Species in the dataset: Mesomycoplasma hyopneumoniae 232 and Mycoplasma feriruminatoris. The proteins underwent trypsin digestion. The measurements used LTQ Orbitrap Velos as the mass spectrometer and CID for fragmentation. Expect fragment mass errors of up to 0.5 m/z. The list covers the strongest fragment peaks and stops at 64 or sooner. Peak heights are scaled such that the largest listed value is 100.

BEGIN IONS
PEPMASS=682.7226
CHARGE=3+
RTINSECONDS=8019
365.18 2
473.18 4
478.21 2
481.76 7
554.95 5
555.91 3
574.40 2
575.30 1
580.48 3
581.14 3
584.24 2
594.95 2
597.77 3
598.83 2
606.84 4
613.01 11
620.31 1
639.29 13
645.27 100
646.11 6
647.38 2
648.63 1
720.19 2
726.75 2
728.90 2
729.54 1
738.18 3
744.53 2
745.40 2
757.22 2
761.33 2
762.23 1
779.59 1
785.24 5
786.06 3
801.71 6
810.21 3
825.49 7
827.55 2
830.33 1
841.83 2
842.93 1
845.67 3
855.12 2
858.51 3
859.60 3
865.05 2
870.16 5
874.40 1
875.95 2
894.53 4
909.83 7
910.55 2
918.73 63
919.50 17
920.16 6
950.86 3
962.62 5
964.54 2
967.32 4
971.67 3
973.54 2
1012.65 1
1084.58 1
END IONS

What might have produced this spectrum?
- IPPHNLGEIIHSFIIFAK	0.99

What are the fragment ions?
645.27: y(17)+++
918.73: y(16)++
639.29: y(17)-H2O+++
613.01: y(16)+++
825.49: y(7)+
870.16: y(15)++
962.62: y(8)+
858.51: b(8)+
971.67: b(9)+
594.95: y(10)++
744.53: y(13)++

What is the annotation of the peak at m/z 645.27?
At m/z 645.27 the ion is y(17)+++, which denotes the last 17 residues (PPHNLGEIIHSFIIFAK), charge 3+.

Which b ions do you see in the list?
b8 and b9.

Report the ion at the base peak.
The signal at m/z 645.27 is annotated y(17)+++: the last 17 residues (PPHNLGEIIHSFIIFAK), charge 3+.